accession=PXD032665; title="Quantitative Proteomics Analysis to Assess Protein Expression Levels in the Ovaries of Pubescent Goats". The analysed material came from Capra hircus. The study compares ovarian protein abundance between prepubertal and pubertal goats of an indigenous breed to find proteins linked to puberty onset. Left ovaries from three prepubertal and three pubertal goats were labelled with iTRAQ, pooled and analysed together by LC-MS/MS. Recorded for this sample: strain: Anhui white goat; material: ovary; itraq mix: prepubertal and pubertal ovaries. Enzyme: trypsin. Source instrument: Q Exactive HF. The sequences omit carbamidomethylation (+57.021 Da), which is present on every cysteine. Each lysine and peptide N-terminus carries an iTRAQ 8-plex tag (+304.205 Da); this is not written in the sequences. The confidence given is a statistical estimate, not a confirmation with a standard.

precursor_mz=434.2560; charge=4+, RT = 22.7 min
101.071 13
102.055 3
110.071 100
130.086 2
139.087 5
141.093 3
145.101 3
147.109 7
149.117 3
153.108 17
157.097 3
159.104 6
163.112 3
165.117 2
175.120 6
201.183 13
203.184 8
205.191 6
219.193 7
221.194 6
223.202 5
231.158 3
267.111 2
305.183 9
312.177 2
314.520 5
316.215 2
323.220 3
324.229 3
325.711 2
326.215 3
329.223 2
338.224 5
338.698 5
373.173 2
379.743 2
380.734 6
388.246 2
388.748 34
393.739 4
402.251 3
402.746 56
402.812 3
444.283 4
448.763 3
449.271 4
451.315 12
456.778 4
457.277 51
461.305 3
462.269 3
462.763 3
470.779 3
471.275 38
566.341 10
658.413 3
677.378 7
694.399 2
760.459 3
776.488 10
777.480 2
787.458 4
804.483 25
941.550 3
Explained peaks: 101.071: Imm-Q, 102.055: Imm-E, 110.071: Imm-H, 231.158: b1++, 314.520: b5+++, 329.223: b3-H2O++, 338.224: b3++, 338.698: y3-H2O++, 393.739: b4-H2O++, 402.746: b4++, 451.315: y1, 461.305: b1, 462.269: b5-H2O++, 462.763: b5-NH3++, 471.275: b5++, 566.341: y2, 658.413: b3-NH3, 677.378: y3-NH3, 694.399: y3, 776.488: a4, 787.458: b4-NH3, 804.483: b4, 941.550: b5
Proposed sequence: RLTEHVQDK
P(correct): 99%
Theoretical neutral mass: 1733.0045 Da; Error: -5.6 ppm; Intensity explained: 55%; Neutral mass: 1732.995 Da; Residues whose order the peaks leave open: L2-T3